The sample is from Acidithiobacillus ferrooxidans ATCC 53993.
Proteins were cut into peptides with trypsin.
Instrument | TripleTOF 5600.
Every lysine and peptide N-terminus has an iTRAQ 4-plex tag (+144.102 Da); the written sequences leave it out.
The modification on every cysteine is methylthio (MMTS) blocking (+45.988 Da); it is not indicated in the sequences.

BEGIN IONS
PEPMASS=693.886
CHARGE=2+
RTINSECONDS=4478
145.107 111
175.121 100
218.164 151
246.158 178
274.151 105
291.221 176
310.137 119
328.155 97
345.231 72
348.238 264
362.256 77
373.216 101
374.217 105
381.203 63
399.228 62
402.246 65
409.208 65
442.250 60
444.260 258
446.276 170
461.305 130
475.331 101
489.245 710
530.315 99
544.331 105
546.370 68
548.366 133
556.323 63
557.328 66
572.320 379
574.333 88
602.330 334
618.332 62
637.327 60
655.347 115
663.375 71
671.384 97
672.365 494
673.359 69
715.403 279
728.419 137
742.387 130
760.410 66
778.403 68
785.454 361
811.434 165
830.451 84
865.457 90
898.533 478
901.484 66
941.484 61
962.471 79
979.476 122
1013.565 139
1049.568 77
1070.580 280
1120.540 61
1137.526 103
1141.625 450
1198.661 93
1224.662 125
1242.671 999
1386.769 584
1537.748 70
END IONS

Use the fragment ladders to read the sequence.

Converting the precursor at m/z 693.886 (2+) to neutral mass gives 1385.757 Da.

y ladder, starting at 19.018 for water plus a proton, read from the C-terminus:
y1 175.121: +156.103 = R
y3 345.231: +170.110 = a gap consistent with A + V, or G + L/I
y4 446.276: +101.045 = T
y6 672.365: +226.089 = a gap consistent with E + P
y7 785.454: +113.089 = L/I
y8 898.533: +113.079 = L/I
y9 1013.565: +115.032 = D
y10 1070.580: +57.015 = G
Going from the last y ion to the whole peptide (MH+): 316.18 = a gap consistent with A + T, after taking off the terminal +144.10

b series, read from the N-terminus, starting from a proton (1.007):
b1 246.158: +245.151 = T with the terminal +144.10
b 374.217: +128.059 = a gap consistent with Q, or A + G
b 489.245: +115.028 = D
b 602.330: +113.085 = L/I
b 715.403: +113.073 = L/I
b 1141.625: +426.222 = an unresolved gap
Last b -> MH+ - H2O (whole peptide): 227.13 = a gap consistent with A + R, or L/I + N, or Q + V

Between the cleavages of b 246.158 and y 1070.580, by the precursor mass: 71.03 = A
Between the cleavages of b 1141.625 and y 345.231, by the precursor mass: 99.08 = V
Between the cleavages of b 1141.625 and y 175.121, by the precursor mass: 71.03 = A

Putting the steps together: TAGDLL[gap 226.089]TVAR. This is not a full sequence. Each L may be isoleucine.

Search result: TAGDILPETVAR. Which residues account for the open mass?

226.089 = PE (calculated 226.095)
Peptide mass: 1385.764 Da (calculated).

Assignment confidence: confident
Fragment matches:
175.121 y1
345.231 y3
446.276 y4
672.365 y6
785.454 y7
898.533 y8
1013.565 y9
1070.580 y10
246.158 b1
374.217 b3
489.245 b4
602.330 b5
715.403 b6
1141.625 b10
655.347 y6-17
218.164 a1
574.333 a5
1386.769 prec
328.155 int(PET)
399.228 int(GDIL)